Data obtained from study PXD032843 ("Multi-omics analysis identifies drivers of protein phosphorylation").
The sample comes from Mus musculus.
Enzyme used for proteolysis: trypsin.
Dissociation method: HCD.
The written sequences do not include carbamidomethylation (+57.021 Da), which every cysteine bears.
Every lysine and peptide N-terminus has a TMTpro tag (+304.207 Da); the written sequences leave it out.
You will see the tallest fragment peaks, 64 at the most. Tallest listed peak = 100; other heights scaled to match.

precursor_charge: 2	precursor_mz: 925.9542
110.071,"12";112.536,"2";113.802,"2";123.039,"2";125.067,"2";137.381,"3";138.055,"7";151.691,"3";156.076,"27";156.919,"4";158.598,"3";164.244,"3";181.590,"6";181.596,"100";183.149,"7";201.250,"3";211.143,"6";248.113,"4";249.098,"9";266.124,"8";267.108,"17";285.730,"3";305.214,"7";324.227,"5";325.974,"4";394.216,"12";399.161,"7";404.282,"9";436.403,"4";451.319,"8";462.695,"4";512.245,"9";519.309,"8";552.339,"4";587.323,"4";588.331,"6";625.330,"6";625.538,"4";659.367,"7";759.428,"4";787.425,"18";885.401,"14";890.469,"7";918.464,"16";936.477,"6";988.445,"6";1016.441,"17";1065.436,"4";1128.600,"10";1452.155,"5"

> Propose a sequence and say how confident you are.
VDS[Phospho]AQMPLILDQH
ID confidence: 99%

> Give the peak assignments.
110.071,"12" [Imm-H];112.536,"2" [?];113.802,"2" [?];123.039,"2" [?];125.067,"2" [?];137.381,"3" [?];138.055,"7" [?];151.691,"3" [?];156.076,"27" [y1];156.919,"4" [?];158.598,"3" [?];164.244,"3" [?];181.590,"6" [?];181.596,"100" [?];183.149,"7" [internal PL-CO];201.250,"3" [?];211.143,"6" [internal PL];248.113,"4" [?];249.098,"9" [?];266.124,"8" [y2-H2O];267.108,"17" [y2-NH3];285.730,"3" [?];305.214,"7" [cleaved tag];324.227,"5" [internal PLI];325.974,"4" [?];394.216,"12" [?];399.161,"7" [y3];404.282,"9" [b1];436.403,"4" [?];451.319,"8" [?];462.695,"4" [?];512.245,"9" [y4];519.309,"8" [b2];552.339,"4" [internal PLILD];587.323,"4" [?];588.331,"6" [b3-H3PO4];625.330,"6" [y5];625.538,"4" [?];659.367,"7" [b4-H3PO4];759.428,"4" [?];787.425,"18" [b5-H3PO4];885.401,"14" [b5];890.469,"7" [?];918.464,"16" [b6-H3PO4];936.477,"6" [?];988.445,"6" [a6];1016.441,"17" [b6];1065.436,"4" [?];1128.600,"10" [b8-H3PO4];1452.155,"5" [?]

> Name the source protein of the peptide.
Alpha-sarcoglycan (Sgca, P82350), residues 375 to 387.

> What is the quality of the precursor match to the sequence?
Taking 925.9558 as the calculated m/z, the error equals -1.7 ppm.

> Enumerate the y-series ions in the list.
y1, y3, y4 and y5.

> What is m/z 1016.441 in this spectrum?
The m/z 1016.441 peak is b6, meaning the first 6 residues (VDSAQM), charge 1+.